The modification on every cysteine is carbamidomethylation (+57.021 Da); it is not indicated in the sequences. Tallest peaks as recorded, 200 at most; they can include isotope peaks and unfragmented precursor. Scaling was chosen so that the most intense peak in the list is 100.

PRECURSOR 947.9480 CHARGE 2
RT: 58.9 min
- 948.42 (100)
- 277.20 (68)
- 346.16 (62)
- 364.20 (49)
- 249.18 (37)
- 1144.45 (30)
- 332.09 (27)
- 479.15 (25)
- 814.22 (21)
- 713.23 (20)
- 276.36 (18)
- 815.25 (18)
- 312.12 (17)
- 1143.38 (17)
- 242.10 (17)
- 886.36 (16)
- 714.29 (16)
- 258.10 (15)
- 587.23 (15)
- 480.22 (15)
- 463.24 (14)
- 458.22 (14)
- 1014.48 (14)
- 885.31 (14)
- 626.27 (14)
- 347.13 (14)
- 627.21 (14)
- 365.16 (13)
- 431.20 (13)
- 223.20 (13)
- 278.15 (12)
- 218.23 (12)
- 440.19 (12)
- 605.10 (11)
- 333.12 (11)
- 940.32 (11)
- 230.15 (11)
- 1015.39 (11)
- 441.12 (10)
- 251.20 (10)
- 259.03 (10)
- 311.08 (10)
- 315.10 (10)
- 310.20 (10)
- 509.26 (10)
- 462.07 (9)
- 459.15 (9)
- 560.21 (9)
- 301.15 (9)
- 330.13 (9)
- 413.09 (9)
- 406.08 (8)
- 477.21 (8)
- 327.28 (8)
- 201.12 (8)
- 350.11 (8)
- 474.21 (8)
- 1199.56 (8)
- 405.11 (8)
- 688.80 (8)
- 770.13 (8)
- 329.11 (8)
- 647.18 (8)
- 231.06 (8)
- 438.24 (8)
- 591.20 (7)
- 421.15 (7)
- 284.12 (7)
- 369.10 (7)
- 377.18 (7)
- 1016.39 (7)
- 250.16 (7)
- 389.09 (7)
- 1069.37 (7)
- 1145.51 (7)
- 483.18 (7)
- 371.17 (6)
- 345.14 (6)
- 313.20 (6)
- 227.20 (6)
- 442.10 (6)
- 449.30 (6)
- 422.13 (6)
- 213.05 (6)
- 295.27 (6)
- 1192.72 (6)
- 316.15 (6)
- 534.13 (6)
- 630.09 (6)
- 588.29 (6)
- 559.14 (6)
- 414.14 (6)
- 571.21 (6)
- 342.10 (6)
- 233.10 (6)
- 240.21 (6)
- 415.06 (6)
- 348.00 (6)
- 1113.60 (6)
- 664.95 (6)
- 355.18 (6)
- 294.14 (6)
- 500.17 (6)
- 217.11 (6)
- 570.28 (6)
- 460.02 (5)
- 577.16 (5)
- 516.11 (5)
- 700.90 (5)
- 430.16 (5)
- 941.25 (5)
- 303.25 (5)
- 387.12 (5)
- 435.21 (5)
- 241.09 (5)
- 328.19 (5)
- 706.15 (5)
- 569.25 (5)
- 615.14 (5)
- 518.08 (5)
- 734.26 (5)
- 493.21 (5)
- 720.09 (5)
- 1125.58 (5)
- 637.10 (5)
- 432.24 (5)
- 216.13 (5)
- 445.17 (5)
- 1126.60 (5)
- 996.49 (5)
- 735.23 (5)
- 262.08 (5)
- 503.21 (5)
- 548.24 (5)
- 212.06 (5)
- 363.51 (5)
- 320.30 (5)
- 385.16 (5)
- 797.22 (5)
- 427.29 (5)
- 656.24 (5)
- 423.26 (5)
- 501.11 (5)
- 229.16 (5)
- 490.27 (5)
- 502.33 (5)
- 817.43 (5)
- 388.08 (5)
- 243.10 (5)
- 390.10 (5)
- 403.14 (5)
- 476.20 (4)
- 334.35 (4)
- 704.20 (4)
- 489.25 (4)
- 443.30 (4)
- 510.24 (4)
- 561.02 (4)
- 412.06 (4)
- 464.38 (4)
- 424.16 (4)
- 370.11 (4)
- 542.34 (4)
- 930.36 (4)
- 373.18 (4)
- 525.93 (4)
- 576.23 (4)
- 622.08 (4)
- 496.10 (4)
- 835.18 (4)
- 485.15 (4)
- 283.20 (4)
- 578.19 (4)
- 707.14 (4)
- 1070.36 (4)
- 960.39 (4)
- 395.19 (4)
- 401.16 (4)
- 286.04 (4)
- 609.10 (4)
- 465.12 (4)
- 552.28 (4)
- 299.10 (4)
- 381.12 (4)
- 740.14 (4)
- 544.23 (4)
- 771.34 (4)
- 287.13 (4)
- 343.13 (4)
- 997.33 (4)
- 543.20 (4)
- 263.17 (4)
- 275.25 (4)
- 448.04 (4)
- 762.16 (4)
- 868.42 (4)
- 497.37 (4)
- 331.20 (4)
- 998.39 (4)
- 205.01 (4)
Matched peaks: 332.09 -> y3 +NAK | 479.15 -> y4 +F | 626.27 -> y5 +F | 713.23 -> y6 +S | 814.22 -> y7 +T | 885.31 -> y8 +A | 1014.48 -> y9 +E | 1143.38 -> y10 +E | 277.20 -> b2 +FE | 364.20 -> b3 +S | 477.21 -> b4 +I | 534.13 -> b5 +G | 605.10 -> b6 +A | 315.10 -> y3-NH3 | 346.16 -> b3-H2O | 516.11 -> b5-H2O | 587.23 -> b6-H2O | 734.26 -> b7-H2O | 249.18 -> a2 | 577.16 -> a6 | 365.16 -> b3 M+1 | 588.29 -> b6-H2O M+1 | 1015.39 -> y9 M+1
Candidate sequences:
- FESIGAFEEATSFFNAK: 0.99
Modified residues: none | Chemical formula: C88H123N19O28 | Theoretical neutral mass: 1893.8785 Da | Bond coverage: 13 of 16 | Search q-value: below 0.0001 | Taxon: Bacillus subtilis | Precursor neutral mass: 1893.881 Da

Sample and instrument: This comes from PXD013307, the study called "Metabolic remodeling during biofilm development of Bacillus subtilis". The sample derives from Bacillus subtilis subsp. subtilis NCIB 3610 = ATCC 6051 = DSM 10. The sample: strain: NCIB 3610; material: pellicle biofilm cells; time: 28 h. Protein cleavage by trypsin. Ion dissociation was performed by HCD. Fragment tolerance: 0.5 m/z.